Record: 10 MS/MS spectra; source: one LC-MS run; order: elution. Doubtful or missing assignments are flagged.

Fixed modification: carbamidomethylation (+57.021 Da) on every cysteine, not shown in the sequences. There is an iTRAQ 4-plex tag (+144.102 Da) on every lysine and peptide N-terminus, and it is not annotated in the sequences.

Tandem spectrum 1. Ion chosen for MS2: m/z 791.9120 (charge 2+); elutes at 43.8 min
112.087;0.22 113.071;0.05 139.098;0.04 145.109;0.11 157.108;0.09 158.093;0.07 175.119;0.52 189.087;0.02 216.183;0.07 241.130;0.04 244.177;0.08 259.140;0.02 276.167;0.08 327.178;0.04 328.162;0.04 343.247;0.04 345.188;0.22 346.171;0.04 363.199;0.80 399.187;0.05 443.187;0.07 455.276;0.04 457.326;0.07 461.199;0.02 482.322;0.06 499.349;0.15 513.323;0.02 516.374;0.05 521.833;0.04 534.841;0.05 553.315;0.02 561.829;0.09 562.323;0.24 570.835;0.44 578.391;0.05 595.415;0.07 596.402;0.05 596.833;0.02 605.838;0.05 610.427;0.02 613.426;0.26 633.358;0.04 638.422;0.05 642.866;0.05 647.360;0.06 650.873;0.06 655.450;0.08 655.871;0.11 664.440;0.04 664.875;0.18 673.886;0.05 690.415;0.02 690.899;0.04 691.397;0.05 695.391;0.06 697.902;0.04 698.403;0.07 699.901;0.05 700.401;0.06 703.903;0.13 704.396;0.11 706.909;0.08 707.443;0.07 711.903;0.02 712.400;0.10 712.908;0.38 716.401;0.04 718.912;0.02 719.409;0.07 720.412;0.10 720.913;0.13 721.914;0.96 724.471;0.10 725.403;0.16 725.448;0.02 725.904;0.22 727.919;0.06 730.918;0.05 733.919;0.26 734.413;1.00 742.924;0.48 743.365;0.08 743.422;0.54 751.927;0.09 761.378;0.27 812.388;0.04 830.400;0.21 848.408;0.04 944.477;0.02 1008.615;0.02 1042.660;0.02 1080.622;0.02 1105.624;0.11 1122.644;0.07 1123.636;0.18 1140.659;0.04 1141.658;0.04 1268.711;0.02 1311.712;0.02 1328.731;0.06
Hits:
1) VVRRS[+79.9663]PSVDSTR (probable)
2) VVRRSPSVDS[+79.9663]TR (unlikely)
These differ only in where the modification sits.
Formula: C59[13C]3H112N22[15N]O23P
Marked peaks (best match): 112.09 (Imm-R-NH3), 145.11 (tag ion), 157.11 (y1-H2O), 158.09 (y1-NH3), 175.12 (y1), 216.18 (a1), 244.18 (b1), 259.14 (y2-NH3), 276.17 (y2), 343.25 (b2), 345.19 (y3-H2O), 346.17 (y3-NH3), 363.20 (y3), 399.19 (internal PSVD), 461.20 (y4-NH3), 482.32 (b3-NH3), 499.35 (b3), 561.83 (b9-H3PO4^2), 638.42 (b4-NH3), 655.45 (b4), 655.87 (b11-H3PO4^2), 724.47 (b5-H3PO4), 742.92 (precursor-H3PO4^2), 743.37 (y7-H2O), 743.42 (precursor-H3PO4^2 isotope), 761.38 (y7), 830.40 (y8-H3PO4), 1122.64 (b9-H3PO4)

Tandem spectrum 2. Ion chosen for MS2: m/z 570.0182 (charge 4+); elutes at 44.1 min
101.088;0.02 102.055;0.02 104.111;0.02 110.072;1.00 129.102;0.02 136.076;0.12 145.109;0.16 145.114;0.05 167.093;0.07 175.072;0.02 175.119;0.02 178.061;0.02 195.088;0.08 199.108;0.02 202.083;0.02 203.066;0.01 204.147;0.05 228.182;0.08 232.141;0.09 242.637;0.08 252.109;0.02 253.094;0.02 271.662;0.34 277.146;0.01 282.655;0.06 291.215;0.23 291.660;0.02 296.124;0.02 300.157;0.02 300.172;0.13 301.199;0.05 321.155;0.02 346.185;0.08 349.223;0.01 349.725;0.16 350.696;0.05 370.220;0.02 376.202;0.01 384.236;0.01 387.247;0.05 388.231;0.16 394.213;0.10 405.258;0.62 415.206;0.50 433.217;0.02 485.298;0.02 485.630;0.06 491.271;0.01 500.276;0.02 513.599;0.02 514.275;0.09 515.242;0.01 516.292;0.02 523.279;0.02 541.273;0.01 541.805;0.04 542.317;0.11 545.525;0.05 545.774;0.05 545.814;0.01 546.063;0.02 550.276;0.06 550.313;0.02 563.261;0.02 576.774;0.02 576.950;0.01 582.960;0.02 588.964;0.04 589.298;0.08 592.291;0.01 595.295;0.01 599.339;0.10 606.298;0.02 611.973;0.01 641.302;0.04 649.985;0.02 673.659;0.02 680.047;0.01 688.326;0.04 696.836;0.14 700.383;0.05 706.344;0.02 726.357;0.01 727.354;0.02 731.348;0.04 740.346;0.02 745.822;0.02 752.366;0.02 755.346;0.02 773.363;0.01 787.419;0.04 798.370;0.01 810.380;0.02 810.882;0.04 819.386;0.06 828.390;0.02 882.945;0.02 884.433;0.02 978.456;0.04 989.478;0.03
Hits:
1) SNS[+79.9663]PENKYSDSTGHNK (confident)
Formula: C83[13C]9H146N26[15N]3O36P
Marked peaks: 102.06 (Imm-E), 110.07 (Imm-H), 136.08 (Imm-Y), 145.11 (tag ion), 167.09 (internal GH-CO), 175.07 (internal SD-CO), 195.09 (internal GH), 203.07 (internal SD), 204.15 (a1), 232.14 (b1), 252.11 (internal HN), 271.66 (y3^2), 291.22 (y1), 291.66 (y4-NH3^2), 300.17 (y4^2), 346.19 (b2), 350.70 (y5^2), 387.25 (y2-H2O), 388.23 (y2-NH3), 394.21 (y6^2), 405.26 (y2), 415.21 (b3-H3PO4), 513.60 (y11^3), 514.28 (b7-H3PO4^2), 516.29 (internal ENK), 542.32 (y3), 545.53 (precursor-H3PO4^4), 545.77 (precursor-H3PO4^4 isotope), 550.31 (internal NKY), 563.26 (b7^2), 576.77 (y9^2), 588.96 (y13^3), 589.30 (y13^3 isotope), 599.34 (y4), 641.30 (b5-H3PO4), 696.84 (b10-H3PO4^2), 700.38 (y5), 740.35 (b11-H3PO4^2), 745.82 (b10^2), 755.35 (b6-H3PO4), 787.42 (y6), 819.39 (b13-H3PO4^2), 882.95 (y13^2), 884.43 (y7-H2O), 989.48 (y8)

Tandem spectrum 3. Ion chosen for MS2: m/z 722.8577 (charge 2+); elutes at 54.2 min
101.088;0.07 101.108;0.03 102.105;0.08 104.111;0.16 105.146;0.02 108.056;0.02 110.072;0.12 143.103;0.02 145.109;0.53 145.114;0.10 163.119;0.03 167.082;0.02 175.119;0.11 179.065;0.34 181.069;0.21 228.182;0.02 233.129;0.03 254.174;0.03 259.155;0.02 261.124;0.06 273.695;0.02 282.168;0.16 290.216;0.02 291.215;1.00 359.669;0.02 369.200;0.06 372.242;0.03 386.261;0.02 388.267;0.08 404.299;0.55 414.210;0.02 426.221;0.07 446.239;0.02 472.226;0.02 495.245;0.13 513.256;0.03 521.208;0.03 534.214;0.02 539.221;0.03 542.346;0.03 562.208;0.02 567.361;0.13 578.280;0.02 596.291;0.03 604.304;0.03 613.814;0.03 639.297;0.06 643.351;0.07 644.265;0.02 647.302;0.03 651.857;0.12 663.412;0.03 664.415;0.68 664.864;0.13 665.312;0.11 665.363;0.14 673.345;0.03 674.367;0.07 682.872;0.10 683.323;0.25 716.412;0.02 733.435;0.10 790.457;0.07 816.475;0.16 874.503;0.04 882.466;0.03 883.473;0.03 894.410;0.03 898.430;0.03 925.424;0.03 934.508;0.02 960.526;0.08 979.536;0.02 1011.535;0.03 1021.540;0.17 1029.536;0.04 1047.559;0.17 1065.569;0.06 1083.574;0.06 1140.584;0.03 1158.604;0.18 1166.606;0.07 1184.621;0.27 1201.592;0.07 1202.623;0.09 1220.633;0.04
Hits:
1) HSGSTS[+79.9663]PYLK (probable)
Formula: C55[13C]6H98N15[15N]2O21P
Marked peaks: 110.07 (Imm-H), 145.11 (tag ion), 233.13 (internal PY-CO), 254.17 (a1), 261.12 (internal PY), 282.17 (b1), 291.22 (y1), 369.20 (b2), 404.30 (y2), 426.22 (b3), 472.23 (b8-H3PO4^2), 495.25 (b4-H2O), 513.26 (b4), 521.21 (b8^2), 567.36 (y3), 596.29 (b5-H2O), 664.42 (y4), 683.32 (b6-H3PO4), 733.44 (y5-H3PO4), 1065.57 (y9-H3PO4)

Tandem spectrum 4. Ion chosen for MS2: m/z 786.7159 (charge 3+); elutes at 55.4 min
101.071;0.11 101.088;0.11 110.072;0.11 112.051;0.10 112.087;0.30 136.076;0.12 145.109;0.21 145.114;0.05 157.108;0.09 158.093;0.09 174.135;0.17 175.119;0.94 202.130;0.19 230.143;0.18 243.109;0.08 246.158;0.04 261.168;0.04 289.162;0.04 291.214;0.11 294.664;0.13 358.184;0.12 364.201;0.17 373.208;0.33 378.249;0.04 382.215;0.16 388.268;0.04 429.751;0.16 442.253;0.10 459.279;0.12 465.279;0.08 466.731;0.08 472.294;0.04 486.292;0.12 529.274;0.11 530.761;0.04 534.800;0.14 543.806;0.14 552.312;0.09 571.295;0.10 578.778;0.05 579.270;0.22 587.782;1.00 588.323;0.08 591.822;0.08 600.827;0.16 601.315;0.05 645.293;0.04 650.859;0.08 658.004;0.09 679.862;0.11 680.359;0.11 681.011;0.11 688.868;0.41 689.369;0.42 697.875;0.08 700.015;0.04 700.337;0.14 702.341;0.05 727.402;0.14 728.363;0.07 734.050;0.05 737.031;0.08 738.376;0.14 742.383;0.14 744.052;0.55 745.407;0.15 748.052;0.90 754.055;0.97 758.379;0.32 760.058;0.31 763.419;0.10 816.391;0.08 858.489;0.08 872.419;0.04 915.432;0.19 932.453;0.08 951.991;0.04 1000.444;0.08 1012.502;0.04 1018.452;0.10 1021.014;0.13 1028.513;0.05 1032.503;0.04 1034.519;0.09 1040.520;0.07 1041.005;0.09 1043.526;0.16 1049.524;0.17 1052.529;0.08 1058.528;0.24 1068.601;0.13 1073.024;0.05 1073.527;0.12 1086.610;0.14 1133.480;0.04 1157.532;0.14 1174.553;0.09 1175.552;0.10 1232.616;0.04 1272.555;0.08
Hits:
1) GSS[+79.9663]KDLLDNQSQEEQRR (probable)
2) GS[+79.9663]SKDLLDNQSQEEQRR (unlikely)
These differ only in where the modification sits.
Formula: C86[13C]6H157N30[15N]2O38P
Marked peaks (best match): 101.07 (Imm-Q), 112.09 (Imm-R-NH3), 145.11 (tag ion), 157.11 (y1-H2O), 158.09 (y1-NH3), 174.14 (a1), 175.12 (y1), 202.13 (b1), 230.14 (y3^2), 243.11 (internal NQ), 261.17 (a2), 289.16 (b2), 294.66 (y4^2), 358.18 (b3-H3PO4), 373.21 (b5-H3PO4^2), 429.75 (b6-H3PO4^2), 442.25 (y3-NH3), 459.28 (y3), 466.73 (y7^2), 486.29 (b7-H3PO4^2), 530.76 (y8^2), 543.81 (b8-H3PO4^2), 571.30 (y4-NH3), 578.78 (y9-H2O^2), 579.27 (y9-NH3^2), 587.78 (y9^2), 588.32 (y4), 600.83 (b9-H3PO4^2), 645.29 (y10^2), 700.34 (y5-NH3), 728.36 (b4), 745.41 (b5-H3PO4), 754.06 (precursor-H3PO4^3), 758.38 (y12^2), 858.49 (b6-H3PO4), 915.43 (y7-NH3), 932.45 (y7), 951.99 (y14^2), 1043.53 (b16-H3PO4^2), 1052.53 (b7-NH3), 1086.61 (b8-H3PO4), 1157.53 (y9-NH3), 1174.55 (y9), 1175.55 (y9 isotope), 1272.56 (y10-NH3)

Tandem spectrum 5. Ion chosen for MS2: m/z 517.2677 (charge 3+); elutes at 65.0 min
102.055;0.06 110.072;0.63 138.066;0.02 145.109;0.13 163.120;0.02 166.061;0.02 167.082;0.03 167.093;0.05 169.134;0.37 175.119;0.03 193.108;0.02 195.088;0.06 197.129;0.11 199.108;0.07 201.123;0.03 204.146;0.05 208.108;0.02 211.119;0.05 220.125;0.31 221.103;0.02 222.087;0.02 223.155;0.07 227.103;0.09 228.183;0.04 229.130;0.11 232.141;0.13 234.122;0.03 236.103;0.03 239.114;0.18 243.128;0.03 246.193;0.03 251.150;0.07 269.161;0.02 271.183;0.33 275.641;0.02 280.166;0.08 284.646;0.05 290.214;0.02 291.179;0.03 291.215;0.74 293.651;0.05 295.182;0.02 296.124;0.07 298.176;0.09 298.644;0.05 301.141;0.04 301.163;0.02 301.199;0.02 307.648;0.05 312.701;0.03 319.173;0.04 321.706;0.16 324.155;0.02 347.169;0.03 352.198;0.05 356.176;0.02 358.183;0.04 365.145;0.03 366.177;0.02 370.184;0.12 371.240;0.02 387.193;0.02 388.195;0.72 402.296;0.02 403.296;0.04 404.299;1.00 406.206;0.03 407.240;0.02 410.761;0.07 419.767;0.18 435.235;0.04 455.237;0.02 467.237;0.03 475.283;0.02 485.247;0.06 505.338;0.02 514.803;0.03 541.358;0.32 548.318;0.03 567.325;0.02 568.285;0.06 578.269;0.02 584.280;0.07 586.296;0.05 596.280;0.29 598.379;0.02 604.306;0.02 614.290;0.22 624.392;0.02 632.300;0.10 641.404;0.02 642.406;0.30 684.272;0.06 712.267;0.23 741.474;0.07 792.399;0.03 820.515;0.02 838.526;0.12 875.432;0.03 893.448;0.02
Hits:
1) SSS[+79.9663]PEPVTHLK (confident)
Formula: C59[13C]6H109N16[15N]2O23P
Marked peaks: 102.06 (Imm-E), 110.07 (Imm-H), 145.11 (tag ion), 169.13 (internal PV-CO), 197.13 (internal PV), 199.11 (internal PE-CO), 201.12 (internal VT), 204.15 (a1), 211.12 (internal TH-CO), 221.10 (internal TH-H2O), 223.16 (internal HL-CO), 227.10 (internal PE), 232.14 (b1), 239.11 (internal TH), 251.15 (internal HL), 271.18 (y3^2), 280.17 (internal PVT-H2O), 291.18 (a2), 291.22 (y1), 298.18 (internal PVT), 301.16 (b2-H2O), 312.70 (y4-H2O^2), 319.17 (b2), 321.71 (y4^2), 324.16 (internal PEP), 352.20 (internal THL), 371.24 (y5^2), 388.20 (b3-H3PO4), 404.30 (y2), 410.76 (y6-H2O^2), 419.77 (y6^2), 435.24 (internal PVTH), 475.28 (y7-H2O^2), 485.25 (b4-H3PO4), 541.36 (y3), 548.32 (internal PVTHL), 567.33 (y9-H3PO4^2), 614.29 (b5-H3PO4), 624.39 (y4-H2O), 642.41 (y4), 684.27 (a5), 712.27 (b5), 741.47 (y5), 820.52 (y6-H2O), 838.53 (y6)

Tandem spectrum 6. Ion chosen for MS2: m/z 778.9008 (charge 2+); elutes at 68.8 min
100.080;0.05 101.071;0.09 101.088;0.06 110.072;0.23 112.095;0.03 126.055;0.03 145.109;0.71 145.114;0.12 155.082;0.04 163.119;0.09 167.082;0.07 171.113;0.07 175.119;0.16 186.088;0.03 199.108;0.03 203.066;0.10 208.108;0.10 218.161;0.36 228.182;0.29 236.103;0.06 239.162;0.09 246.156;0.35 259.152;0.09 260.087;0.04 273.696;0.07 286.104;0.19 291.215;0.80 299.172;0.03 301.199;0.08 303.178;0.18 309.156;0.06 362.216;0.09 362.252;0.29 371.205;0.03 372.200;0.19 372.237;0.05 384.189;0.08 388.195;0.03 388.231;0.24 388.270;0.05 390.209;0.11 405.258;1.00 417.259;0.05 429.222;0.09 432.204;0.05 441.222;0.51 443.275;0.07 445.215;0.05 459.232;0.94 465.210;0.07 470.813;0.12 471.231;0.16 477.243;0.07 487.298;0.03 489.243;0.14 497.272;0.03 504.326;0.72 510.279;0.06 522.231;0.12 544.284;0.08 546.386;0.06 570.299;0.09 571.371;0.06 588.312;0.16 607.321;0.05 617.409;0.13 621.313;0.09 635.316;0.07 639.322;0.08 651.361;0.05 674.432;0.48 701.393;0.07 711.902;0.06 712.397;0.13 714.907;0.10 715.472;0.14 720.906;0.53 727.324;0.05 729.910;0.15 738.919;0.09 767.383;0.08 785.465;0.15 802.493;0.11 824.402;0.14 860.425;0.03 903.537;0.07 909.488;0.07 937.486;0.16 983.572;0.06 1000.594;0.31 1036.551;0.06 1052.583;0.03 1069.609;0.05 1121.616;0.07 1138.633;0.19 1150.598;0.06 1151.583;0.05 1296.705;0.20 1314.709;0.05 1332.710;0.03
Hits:
1) TGSS[+79.9663]PTQGIVNK (confident)
Formula: C57[13C]6H110N17[15N]2O24P
Marked peaks: 101.07 (Imm-Q), 145.11 (tag ion), 171.11 (internal GI), 186.09 (internal QG), 199.11 (internal PT), 218.16 (a1), 246.16 (b1), 291.22 (y1), 299.17 (internal QGI), 303.18 (b2), 362.22 (a3), 372.20 (b3-H2O), 384.19 (internal PTQG), 388.23 (y2-NH3), 390.21 (b3), 405.26 (y2), 459.23 (b4-H3PO4), 487.30 (y3-NH3), 497.27 (internal PTQGI), 504.33 (y3), 617.41 (y4), 674.43 (y5), 729.91 (precursor-H3PO4^2), 785.47 (y6-NH3), 802.49 (y6), 903.54 (y7), 983.57 (y8-NH3), 1000.59 (y8), 1069.61 (y9-H3PO4)

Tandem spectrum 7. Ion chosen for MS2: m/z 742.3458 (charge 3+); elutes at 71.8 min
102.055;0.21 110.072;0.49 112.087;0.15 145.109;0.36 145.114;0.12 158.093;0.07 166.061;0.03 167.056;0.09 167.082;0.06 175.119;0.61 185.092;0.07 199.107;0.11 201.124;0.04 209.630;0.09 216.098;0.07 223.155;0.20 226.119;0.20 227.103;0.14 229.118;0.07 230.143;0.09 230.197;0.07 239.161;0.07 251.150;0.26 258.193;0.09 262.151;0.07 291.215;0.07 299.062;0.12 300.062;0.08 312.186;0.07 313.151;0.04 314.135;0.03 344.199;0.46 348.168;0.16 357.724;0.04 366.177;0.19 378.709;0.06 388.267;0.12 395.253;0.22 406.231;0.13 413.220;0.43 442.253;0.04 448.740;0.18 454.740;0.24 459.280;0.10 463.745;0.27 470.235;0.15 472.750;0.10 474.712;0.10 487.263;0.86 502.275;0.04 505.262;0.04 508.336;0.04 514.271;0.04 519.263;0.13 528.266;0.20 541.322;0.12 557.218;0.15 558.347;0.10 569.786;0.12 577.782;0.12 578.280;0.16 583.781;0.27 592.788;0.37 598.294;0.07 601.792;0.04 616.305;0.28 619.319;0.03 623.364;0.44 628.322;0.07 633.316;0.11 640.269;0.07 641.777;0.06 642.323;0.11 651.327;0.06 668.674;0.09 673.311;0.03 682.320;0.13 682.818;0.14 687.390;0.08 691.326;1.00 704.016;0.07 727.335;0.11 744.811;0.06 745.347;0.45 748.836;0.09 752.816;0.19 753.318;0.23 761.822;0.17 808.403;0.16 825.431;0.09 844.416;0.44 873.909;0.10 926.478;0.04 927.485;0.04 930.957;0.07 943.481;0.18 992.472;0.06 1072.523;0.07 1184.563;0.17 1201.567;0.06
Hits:
1) ASRVPSS[+79.9663]DEEVVEEPQSR (possible)
2) ASRVPS[+79.9663]SDEEVVEEPQSR (possible)
These differ only in where the modification sits.
Marked peaks (best match): 102.06 (Imm-E), 112.09 (Imm-R-NH3), 145.11 (tag ion), 158.09 (y1-NH3), 175.12 (y1), 230.14 (b3^2), 262.15 (y2), 313.15 (internal PQS), 406.23 (b7-H3PO4^2), 442.25 (b3-NH3), 459.28 (b3), 463.75 (b8-H3PO4^2), 470.24 (y4-NH3), 487.26 (y4), 528.27 (b9-H3PO4^2), 541.32 (b4-NH3), 558.35 (b4), 592.79 (b10-H3PO4^2), 598.29 (y5-H2O), 616.31 (y5), 641.78 (b10^2), 642.32 (b11-H3PO4^2), 727.34 (y6-H2O), 745.35 (y6), 844.42 (y7), 926.48 (b8-H3PO4), 927.49 (b8-H3PO4 isotope), 943.48 (y8), 1072.52 (y9), 1184.56 (b10-H3PO4), 1201.57 (y10)

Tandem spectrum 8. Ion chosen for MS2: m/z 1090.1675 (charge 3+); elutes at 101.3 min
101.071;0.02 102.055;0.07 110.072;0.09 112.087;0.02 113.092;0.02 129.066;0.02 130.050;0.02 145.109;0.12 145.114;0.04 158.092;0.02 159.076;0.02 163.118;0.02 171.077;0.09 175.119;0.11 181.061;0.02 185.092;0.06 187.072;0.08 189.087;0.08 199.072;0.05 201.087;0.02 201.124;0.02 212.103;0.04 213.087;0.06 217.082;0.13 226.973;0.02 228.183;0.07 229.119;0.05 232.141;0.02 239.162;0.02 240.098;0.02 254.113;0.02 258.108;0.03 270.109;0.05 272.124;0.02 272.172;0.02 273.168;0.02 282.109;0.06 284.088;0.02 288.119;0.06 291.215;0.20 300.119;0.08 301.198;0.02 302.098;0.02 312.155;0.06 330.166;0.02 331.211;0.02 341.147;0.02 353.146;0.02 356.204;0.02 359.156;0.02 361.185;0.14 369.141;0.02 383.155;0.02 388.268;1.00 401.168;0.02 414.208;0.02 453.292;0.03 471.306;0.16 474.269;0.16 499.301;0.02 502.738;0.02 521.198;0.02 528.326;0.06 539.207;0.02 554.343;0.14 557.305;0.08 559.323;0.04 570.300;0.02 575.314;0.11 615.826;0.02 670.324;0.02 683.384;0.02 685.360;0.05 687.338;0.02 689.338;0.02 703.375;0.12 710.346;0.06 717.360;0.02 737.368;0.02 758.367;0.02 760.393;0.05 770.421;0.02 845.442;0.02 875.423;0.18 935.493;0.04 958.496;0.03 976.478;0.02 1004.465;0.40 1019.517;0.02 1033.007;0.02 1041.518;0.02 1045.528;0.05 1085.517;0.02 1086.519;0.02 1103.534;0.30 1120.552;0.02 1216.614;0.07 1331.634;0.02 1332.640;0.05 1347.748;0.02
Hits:
1) TDLTQGDEVIDTTSEAGETSSTSETT[+79.9663]PK (probable)
Formula: C124[13C]6H215N32[15N]2O61P
Marked peaks: 101.07 (Imm-Q), 102.06 (Imm-E), 129.07 (internal AG), 145.11 (tag ion), 159.08 (internal GE-CO), 171.08 (internal TS-H2O), 187.07 (internal GE), 189.09 (internal TS), 199.07 (internal DT-H2O), 201.09 (internal EA), 201.12 (internal DL-CO), 217.08 (internal DT), 229.12 (internal DL), 240.10 (internal EAG-H2O), 258.11 (internal EAG), 270.11 (internal SEA-H2O), 284.09 (internal GDE-H2O), 288.12 (internal SEA), 291.22 (y1), 302.10 (internal GDE), 312.16 (internal DLT-H2O), 330.17 (internal DLT), 359.16 (internal AGET), 361.19 (b2), 388.27 (y2), 401.17 (internal GDEV), 471.31 (y3-H3PO4), 474.27 (b3), 557.31 (b4-H2O), 575.31 (b4), 670.32 (y4), 685.36 (b5-H2O), 703.38 (b5), 760.39 (b6), 875.42 (b7), 1004.47 (b8), 1085.52 (b9-H2O), 1086.52 (b9-NH3), 1103.53 (b9), 1216.61 (b10), 1331.63 (b11)

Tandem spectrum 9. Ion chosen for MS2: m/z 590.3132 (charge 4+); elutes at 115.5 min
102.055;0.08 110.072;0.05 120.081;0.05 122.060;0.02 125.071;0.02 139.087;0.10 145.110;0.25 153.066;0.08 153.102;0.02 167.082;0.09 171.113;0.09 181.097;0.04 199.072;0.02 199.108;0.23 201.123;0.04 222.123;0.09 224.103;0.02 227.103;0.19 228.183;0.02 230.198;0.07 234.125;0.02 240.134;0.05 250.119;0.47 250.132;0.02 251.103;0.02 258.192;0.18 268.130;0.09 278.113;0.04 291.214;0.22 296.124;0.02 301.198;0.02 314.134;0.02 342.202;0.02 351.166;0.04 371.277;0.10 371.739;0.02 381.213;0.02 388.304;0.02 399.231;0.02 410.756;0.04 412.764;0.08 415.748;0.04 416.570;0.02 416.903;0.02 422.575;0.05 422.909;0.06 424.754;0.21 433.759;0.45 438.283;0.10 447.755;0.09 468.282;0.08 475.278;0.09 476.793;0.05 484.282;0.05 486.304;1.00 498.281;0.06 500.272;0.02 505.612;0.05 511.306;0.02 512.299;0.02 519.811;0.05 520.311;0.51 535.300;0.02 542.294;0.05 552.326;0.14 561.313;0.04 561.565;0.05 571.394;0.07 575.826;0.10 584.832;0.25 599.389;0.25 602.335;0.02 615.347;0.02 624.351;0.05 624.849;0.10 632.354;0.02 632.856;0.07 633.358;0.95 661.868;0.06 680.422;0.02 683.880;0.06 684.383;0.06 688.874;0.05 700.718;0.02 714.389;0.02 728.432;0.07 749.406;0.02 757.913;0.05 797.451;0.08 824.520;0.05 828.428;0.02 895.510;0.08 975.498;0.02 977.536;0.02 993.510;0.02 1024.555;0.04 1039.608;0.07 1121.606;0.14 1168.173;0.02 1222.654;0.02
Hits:
1) LIDLES[+79.9663]PTPESQKNFK (confident)
Formula: C94[13C]9H169N23[15N]3O34P
Marked peaks: 102.06 (Imm-E), 120.08 (Imm-F), 145.11 (tag ion), 171.11 (internal PT-CO), 181.10 (internal PT-H2O), 199.11 (internal PT), 227.10 (internal PE), 230.20 (a1), 258.19 (b1), 291.21 (y1), 296.12 (internal PES-H2O), 314.13 (internal PES), 342.20 (internal IDL), 371.28 (b2), 412.76 (y4^2), 422.58 (y8^3), 422.91 (y8^3 isotope), 438.28 (y2), 468.28 (y5-NH3^2), 476.79 (y5^2), 486.30 (b3), 511.31 (y6-H2O^2), 520.31 (y6^2), 535.30 (y3-NH3), 552.33 (y3), 571.39 (a4), 575.83 (y7-H2O^2), 584.83 (y7^2), 599.39 (b4), 602.34 (internal SQKN), 624.35 (y8-H2O^2), 624.85 (y8-NH3^2), 633.36 (y8^2), 683.88 (y9^2), 684.38 (y9^2 isotope), 714.39 (internal PESQK), 728.43 (b5), 797.45 (b6-H3PO4), 824.52 (y4), 828.43 (internal PESQKN), 1039.61 (y6)

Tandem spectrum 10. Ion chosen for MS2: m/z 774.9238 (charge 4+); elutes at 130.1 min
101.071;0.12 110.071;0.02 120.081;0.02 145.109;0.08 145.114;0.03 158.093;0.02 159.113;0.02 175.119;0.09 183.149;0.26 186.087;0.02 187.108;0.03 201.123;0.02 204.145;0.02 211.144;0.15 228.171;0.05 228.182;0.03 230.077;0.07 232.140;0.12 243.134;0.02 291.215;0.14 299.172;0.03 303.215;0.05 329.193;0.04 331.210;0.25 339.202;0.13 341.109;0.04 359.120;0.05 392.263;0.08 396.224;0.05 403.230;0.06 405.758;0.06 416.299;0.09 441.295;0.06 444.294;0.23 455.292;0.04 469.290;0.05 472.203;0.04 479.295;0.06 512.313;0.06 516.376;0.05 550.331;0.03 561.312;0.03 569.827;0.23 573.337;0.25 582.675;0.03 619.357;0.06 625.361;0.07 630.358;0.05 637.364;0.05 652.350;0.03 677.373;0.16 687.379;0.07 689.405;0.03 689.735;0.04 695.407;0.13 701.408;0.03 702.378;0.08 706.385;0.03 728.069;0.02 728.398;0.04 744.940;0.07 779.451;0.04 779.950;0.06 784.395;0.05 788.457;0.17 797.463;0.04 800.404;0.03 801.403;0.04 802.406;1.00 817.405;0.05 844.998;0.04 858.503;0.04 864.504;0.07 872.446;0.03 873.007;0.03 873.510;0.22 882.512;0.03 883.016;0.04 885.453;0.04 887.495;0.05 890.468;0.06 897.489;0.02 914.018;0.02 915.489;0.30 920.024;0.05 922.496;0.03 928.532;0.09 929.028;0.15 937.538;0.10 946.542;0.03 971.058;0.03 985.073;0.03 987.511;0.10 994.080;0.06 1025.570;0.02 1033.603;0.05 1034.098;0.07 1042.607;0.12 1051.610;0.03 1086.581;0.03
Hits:
1) SVLEGGDIPLQGLSGLKRPSS[+79.9663]SASTK (possible)
2) SVLEGGDIPLQGLSGLKRPS[+79.9663]SSASTK (unlikely)
3) SVLEGGDIPLQGLSGLKRPSSS[+79.9663]ASTK (unlikely)
These differ only in where the modification sits.
Marked peaks (best match): 101.07 (Imm-Q), 145.11 (tag ion), 158.09 (internal QG-CO), 183.15 (internal IP-CO), 186.09 (internal QG), 201.12 (internal LS), 204.15 (a1), 211.14 (internal IP), 230.08 (internal GGD), 232.14 (b1), 243.13 (internal LE), 291.22 (y1), 299.17 (internal LQG), 303.22 (a2), 331.21 (b2), 339.20 (internal PLQ), 359.12 (internal EGGD), 392.26 (y2), 396.22 (internal PLQG), 416.30 (a3), 444.29 (b3), 479.30 (y3), 550.33 (y4), 573.34 (b4), 619.36 (y5-H2O), 630.36 (b5), 637.36 (y5), 687.38 (b6), 706.39 (y6-H3PO4), 728.07 (y18^3), 728.40 (y18^3 isotope), 744.94 (y12-H3PO4^2), 784.40 (b7-H2O), 788.46 (y13-H3PO4^2), 802.41 (b7), 845.00 (y14-H3PO4^2), 873.51 (y15-H3PO4^2), 887.50 (a8), 890.47 (y8-H3PO4), 915.49 (b8), 922.50 (y15^2), 937.54 (y16-H3PO4^2), 994.08 (y17-H3PO4^2), 1042.61 (y18-H3PO4^2)

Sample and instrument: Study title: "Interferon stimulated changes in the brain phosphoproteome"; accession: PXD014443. In terms of species, the sample is from Mus musculus. Experimental condition: material: primary astrocytes; extract: singly phosphorylated peptides; fraction: 2. Peptides were generated by digestion with trypsin. These spectra were measured on Q Exactive.